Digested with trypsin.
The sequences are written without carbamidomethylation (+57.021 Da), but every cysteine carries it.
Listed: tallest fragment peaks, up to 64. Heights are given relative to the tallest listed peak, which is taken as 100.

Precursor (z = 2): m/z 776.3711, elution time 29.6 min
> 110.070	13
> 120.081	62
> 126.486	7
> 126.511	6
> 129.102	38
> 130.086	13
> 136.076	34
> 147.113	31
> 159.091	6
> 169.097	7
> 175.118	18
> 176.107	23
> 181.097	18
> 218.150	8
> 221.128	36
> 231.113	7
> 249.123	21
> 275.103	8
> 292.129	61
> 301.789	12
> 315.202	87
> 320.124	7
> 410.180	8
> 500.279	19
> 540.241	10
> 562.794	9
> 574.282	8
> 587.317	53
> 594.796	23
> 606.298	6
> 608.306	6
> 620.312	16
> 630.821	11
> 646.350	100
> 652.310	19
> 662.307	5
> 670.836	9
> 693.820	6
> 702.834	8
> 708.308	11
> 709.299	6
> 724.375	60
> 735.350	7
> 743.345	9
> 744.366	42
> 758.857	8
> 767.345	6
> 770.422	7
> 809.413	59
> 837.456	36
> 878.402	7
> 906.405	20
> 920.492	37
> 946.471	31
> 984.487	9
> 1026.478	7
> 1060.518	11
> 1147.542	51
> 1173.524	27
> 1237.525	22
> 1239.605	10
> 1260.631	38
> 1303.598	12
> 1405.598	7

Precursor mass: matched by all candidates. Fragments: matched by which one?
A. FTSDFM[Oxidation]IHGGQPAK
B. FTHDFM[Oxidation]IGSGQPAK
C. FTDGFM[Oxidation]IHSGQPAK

Option C. How many b and y ions does each candidate match? 10 for A, 11 for B and 15 for C.

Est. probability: 90%
Fragment ions: y1 147.11, y2 218.15, y3 315.20, y5 500.28, y6 587.32, y7 724.38, y8 837.46, y9 984.49, y11^2+ 594.80, y12 1303.60, y12^2+ 652.31, y13^2+ 702.83, b2 249.12, b11 1237.53, b13 1405.60, y1-H2O 129.10, y1-NH3 130.09, y9-CH4SO 920.49, y11-CH4SO^2+ 562.79, y12-CH4SO 1239.61, y12-CH4SO^2+ 620.31, y13-CH4SO^2+ 670.84, y13-H2O^2+ 693.82, b2-H2O 231.11, b11-CH4SO 1173.52, a2 221.13, parent-CH4SO^2+ 744.37, PA internal 169.10, DGF internal 320.12, HSGQ internal 410.18, H immonium 110.07, F immonium 120.08
Looks chimeric with: YQISNHYPSLSSR/2 at m/z 776.38, with y1 175.12, b2 292.13, y6 646.35, b6 743.35, y7 809.41, b7 906.41, y8 946.47, y9 1060.52, y10 1147.54, y11 1260.63